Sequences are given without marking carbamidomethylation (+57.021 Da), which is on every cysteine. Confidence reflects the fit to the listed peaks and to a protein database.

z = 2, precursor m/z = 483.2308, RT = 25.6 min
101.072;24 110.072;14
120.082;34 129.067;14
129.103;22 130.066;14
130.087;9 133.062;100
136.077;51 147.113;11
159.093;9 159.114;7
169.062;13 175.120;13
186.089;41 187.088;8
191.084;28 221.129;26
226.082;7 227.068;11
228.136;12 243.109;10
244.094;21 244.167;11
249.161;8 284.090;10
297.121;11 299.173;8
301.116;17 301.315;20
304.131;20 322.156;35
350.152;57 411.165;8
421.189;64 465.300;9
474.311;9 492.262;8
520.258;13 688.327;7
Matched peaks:
101.072  immonium Q
133.062  y1
136.077  immonium Y
159.093  immonium W
186.089  int(QG)
228.136  int(VQ)
243.109  y2-H2O
244.094  y2-NH3
299.173  int(AVQ)
301.116  y3-NH3
322.156  a2
350.152  b2
421.189  b3
492.262  a4
520.258  b4
Likeliest peptide: YWAVQGQN (95%)
Mods: none
Error: +7.0 ppm
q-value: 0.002
Protein: Interstitial collagenase (MMP1, P03956)
Position in protein: 348-355
Species: Homo sapiens
Neutral mass: 964.447 Da
Peptide ends: one end was not made by the enzyme
Residues the ladder does not order: Y1-W2, Q5-Q7

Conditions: The material is from Homo sapiens. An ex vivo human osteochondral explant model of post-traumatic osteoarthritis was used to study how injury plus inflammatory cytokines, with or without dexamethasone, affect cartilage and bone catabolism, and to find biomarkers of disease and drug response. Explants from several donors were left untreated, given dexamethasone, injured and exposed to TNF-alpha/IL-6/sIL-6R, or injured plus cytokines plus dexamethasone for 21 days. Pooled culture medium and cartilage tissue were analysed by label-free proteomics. The sample: material: explant culture medium; clinical group: normal (Collins grade 0-1); treatment: mechanical injury + TNF-alpha/IL-6/sIL-6R; dose: 60% strain impact; 25 ng/mL TNF-alpha + 50 ng/mL IL-6 + 250 ng/mL sIL-6R; time: pooled medium days 3-21; medium: low-glucose phenol red-free DMEM. Proteolysis: trypsin. Fragmentation was carried out by HCD, with Q Exactive HF-X as the instrument.